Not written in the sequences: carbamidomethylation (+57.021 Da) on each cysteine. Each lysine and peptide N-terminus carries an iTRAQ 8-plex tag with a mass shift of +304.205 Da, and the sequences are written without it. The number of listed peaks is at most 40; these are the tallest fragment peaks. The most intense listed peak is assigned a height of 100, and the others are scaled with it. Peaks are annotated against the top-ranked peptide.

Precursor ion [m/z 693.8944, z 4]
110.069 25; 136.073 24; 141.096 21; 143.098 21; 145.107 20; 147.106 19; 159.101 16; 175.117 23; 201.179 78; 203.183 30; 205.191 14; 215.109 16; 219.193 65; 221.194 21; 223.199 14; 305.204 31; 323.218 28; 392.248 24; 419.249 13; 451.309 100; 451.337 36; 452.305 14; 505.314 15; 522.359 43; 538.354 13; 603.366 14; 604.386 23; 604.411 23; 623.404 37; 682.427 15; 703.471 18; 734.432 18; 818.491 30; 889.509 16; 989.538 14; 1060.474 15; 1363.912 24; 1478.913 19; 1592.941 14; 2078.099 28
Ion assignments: 451.309 [y1], 522.359 [y2], 623.404 [y3], 392.248 [b1], 604.386 [b3], 703.471 [b4], 818.491 [b5], 1478.913 [b8], 1592.941 [b10], 889.509 [b13^2]
Candidates, best first: {"SIVVDIKN[Deamidated]GGAGGVDSATAK": "95%"}
Chemical formula: C99[13C]21H206N31[15N]3O39 | Matched intensity: 31% | Cleavages seen: 10 of 19 | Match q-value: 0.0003 | Source protein: Carbohydrate-binding-like fold protein (Ahy_A06g027131, A0A445CMQ2) | Observed mass: 2771.548 Da

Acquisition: Sample source (organism): Arachis hypogaea. Recorded for this sample: run type: fraction series; material: shell; extract: high-pH reversed-phase peptide fraction; itraq channels: mixed treatment conditions. Peptides were produced with trypsin as the protease. Acquired on TripleTOF 5600.